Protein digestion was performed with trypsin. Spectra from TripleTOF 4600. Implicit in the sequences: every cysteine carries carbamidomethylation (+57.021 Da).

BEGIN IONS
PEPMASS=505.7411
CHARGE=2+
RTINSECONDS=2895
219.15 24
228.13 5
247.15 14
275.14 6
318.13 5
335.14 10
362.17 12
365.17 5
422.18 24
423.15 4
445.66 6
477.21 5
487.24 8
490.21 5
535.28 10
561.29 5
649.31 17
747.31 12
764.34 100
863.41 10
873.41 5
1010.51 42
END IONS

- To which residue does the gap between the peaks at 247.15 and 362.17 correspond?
  The observed gap, 115.02, agrees with the residue mass of aspartate (D), 115.03.

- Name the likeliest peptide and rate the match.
  FVDNISCR [confident, 99%]

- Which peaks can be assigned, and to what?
  m/z 335.14: y(2)
m/z 422.18: y(3)
m/z 535.28: y(4)
m/z 649.31: y(5)
m/z 764.34: y(6)
m/z 863.41: y(7)
m/z 247.15: b(2)
m/z 362.17: b(3)
m/z 318.13: y(2)-NH3
m/z 747.31: y(6)-NH3
m/z 219.15: a(2)

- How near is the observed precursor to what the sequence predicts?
  The calculated m/z is 505.7398, so the error is +2.5 ppm.

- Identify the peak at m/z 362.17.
  The ion b(3) gives the peak at m/z 362.17; it corresponds to the first 3 residues (FVD), charge 1+.